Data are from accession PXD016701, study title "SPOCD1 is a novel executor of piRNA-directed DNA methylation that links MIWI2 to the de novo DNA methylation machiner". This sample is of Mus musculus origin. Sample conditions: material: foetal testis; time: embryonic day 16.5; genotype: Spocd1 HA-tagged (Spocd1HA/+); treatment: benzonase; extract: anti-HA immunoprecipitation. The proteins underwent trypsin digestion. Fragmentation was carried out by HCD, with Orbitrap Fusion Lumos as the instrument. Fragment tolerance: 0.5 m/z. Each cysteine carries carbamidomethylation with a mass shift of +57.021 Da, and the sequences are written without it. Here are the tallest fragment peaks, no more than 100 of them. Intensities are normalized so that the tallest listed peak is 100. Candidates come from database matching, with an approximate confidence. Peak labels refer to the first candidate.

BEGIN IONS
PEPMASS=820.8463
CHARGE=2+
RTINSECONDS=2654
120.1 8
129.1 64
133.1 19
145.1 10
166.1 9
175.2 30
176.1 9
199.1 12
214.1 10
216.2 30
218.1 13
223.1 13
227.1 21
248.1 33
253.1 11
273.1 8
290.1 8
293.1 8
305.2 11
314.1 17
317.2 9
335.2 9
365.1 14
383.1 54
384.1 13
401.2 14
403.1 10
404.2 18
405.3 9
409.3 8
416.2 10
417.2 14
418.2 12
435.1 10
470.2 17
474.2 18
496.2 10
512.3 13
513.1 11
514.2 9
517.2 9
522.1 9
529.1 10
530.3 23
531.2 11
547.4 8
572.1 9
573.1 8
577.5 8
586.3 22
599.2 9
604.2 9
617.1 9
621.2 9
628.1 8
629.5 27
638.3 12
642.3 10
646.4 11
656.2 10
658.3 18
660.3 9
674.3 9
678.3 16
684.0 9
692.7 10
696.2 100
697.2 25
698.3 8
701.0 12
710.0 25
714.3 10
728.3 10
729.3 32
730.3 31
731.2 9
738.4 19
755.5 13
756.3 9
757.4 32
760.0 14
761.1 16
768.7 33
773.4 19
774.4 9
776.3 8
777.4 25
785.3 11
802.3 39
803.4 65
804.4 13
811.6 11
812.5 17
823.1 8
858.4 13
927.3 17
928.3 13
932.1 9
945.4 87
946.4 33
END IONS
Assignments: 166.1 -> y1 +F, 223.1 -> y2 +G, 383.1 -> y3 +C, 470.2 -> y4 +S, 599.2 -> y5 +E, 696.2 -> y6 +P, 777.4 -> y14^2+, 216.2 -> b2 +SK, 273.1 -> b3 +G, 401.2 -> b4 +Q, 530.3 -> b5 +E, 658.3 -> b6 +K, 773.4 -> b7 +D, 945.4 -> b9 +GD, 199.1 -> b2-NH3, 512.3 -> b5-H2O, 120.1 -> imm F, 697.2 -> y6 iso1, 774.4 -> b7 iso1, 946.4 -> b9 iso1
Call: SKGQEKDGDPESCGF (0.99)
Modified residues: only the fixed ones | Elemental formula: C66H101N19O28S | Bond coverage: 13 of 14 | From protein: Dimethyladenosine transferase 1, mitochondrial (Tfb1m, Q8JZM0) | Location: 331-345 | Protein's organism: Mus musculus | Order not fixed by the main ion series: G8-D9